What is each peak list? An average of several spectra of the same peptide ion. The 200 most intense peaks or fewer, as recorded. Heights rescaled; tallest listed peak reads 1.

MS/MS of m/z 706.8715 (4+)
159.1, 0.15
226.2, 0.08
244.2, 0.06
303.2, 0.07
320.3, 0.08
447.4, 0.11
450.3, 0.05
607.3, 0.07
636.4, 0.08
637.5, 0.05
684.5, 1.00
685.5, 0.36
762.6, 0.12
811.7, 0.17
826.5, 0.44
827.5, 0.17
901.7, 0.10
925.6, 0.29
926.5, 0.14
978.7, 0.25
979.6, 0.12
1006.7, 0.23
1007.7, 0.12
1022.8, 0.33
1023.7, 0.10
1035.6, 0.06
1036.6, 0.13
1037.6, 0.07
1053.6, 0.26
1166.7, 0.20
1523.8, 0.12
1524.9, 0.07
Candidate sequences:
1. YRLPPGPPGAPVVGNWLQVGDDLNHR (confidence 90%)
PTMs: none; Elemental formula: C128H194N38O35; Bond coverage: 10 of 25; Residues whose order the peaks leave open: Y1-R2, L3-G6, P8-A10, P11-V12, G14-W16, G20-R26
Assignments: 684.5 b6, 826.5 y7, 685.5 b6 13C, 1022.8 y19++, 925.6 y8, 1053.6 y9, 978.7 a10, 1006.7 b10, 1166.7 y10, 827.5 y7 13C, 811.7 y14++, 159.1 immonium W, 926.5 y8 13C, 1036.6 y9-NH3, 762.6 y13++, 1523.8 y13, 1007.7 b10 13C, 636.4 y5-H2O, 320.3 b2, 303.2 b2-NH3, 1524.9 y13 13C, 1037.6 y9-NH3 13C, 607.3 y16+++, 1035.6 y9-H2O

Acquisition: Taxon: Zea mays. MS/MS fragmentation: HCD. Expect fragment mass errors of up to 0.5 m/z.